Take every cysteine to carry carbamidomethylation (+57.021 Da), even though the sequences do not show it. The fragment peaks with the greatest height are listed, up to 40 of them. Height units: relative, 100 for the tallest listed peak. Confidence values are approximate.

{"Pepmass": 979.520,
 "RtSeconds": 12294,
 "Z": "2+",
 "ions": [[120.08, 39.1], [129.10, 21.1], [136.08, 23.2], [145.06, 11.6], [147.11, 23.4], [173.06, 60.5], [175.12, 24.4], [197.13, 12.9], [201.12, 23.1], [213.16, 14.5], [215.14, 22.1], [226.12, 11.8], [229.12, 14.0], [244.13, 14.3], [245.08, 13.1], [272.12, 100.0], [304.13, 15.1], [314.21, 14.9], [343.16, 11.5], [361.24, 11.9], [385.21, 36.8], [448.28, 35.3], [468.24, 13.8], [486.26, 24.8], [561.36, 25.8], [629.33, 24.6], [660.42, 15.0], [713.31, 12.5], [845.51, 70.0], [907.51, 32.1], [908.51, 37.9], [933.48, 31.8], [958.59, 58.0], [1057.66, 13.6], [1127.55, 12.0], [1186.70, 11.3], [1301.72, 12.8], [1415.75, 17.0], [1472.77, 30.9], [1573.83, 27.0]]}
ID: [Carbamyl]-EVLTGNDEVIGQVLSTLK
Reliability: 0.99
Modifications: carbamylation on the N-terminus
Organism: Homo sapiens
Fragment assignments: 147.11 (y1); 361.24 (y3); 448.28 (y4); 561.36 (y5); 660.42 (y6); 845.51 (y8); 958.59 (y9); 1057.66 (y10); 1186.70 (y11); 1301.72 (y12); 1415.75 (y13); 1573.83 (y15); 173.06 (b1); 272.12 (b2); 385.21 (b3); 486.26 (b4); 129.10 (y1-H2O); 468.24 (b4-H2O); 145.06 (a1); 244.13 (a2); 197.13 (int LT-H2O); 201.12 (int LS); 213.16 (int VL); 215.14 (int LT); 229.12 (int EV); 245.08 (int DE); 314.21 (int VLT)

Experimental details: This one is from Homo sapiens. Sample conditions: run type: fraction series; strain: HEK293; material: cells; dose: 250 µg peptide; fraction: 01. For digestion, trypsin was used. The experiment used HCD for fragmentation.